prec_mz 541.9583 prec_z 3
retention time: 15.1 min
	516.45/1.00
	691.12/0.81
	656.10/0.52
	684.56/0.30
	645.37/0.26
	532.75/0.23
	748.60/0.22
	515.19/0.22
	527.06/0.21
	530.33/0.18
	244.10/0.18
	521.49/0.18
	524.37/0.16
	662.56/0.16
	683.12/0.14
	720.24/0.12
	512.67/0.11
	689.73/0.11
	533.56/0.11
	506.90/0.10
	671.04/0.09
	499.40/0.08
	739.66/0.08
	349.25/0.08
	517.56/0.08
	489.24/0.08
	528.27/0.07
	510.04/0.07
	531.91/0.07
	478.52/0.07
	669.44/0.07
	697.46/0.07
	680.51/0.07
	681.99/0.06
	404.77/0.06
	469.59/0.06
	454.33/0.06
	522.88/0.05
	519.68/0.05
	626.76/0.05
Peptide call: KK(cam)PEEEEPKVEPK (30%); alternatively K(cam)KPEEEEPKVEPK (10%); alternatively KKPE(cam)EEEPKVEPK (10%); alternatively KKPEE(cam)EEPKVEPK (10%); alternatively something unlisted (40%)
The site of the modification is ambiguous.
What each peak is, assuming the first: 244.10 -> y2, 349.25 -> y6(2+), 454.33 -> y4-H2O, 478.52 -> y8(2+), 499.40 -> y12(3+), 512.67 -> b8(2+), 656.10 -> y11(2+), 669.44 -> b5, 691.12 -> b11(2+), 697.46 -> y6, 739.66 -> b12(2+) or y12-H2O(2+), 748.60 -> y12(2+)

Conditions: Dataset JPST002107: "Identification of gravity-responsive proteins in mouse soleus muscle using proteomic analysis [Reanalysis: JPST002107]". The sample under study is from Mus musculus. Conditions of this sample: strain: C57BL/6J; material: soleus muscle; treatment: hindlimb unloading. The protease used was trypsin. Instrument = LTQ Orbitrap Elite. The fragment scans are low resolution (about ±0.5 m/z).